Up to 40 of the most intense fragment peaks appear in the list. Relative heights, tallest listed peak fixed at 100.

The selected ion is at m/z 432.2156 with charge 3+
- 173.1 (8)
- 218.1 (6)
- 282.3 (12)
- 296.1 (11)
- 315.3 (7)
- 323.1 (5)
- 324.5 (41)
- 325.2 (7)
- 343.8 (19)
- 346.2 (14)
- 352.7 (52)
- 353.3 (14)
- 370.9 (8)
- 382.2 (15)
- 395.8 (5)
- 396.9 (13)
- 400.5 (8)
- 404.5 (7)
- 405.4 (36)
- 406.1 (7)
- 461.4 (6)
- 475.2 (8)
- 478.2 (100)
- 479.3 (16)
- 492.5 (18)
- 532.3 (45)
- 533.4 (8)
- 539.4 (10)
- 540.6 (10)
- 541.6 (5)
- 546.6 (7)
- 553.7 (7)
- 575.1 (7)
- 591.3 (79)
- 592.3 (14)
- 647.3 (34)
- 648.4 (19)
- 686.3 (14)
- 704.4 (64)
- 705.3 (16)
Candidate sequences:
- KDAYIGDDAQAK (confidence 0.99)
Formula: C55H87N15O21 | Precursor mass error: +3.8 ppm | Share of listed intensity explained: 71% | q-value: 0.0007 | From protein: Actin (O65204) | Protein positions: 52-63 | Order not shown by the fragments: K1-Y4, D8-A9, A11-K12
Annotation: b4+ at 478.2, b5+ at 591.3, y7+ at 704.4, y7++ at 352.7, y5+ at 532.3, y6++ or b6++ at 324.5, y6+ at 647.3, y7-H2O++ at 343.8, y7+ iso1 at 705.3, b4+ iso1 at 479.3, b7++ at 382.2, y3+ at 346.2, y7-H2O+ at 686.3, b5+ iso1 at 592.3, b10++ at 539.4, y5+ iso1 at 533.4, b9++ at 475.2, y2+ at 218.1

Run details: The sample is from Euglena gracilis. Conditions of this sample: strain: Z1; medium: Hutner's medium; material: flagellar fraction. The peptides result from digestion with trypsin. Setup: LTQ Orbitrap Velos, CID. Fragments were measured at unit resolution, so match them within 0.5 m/z.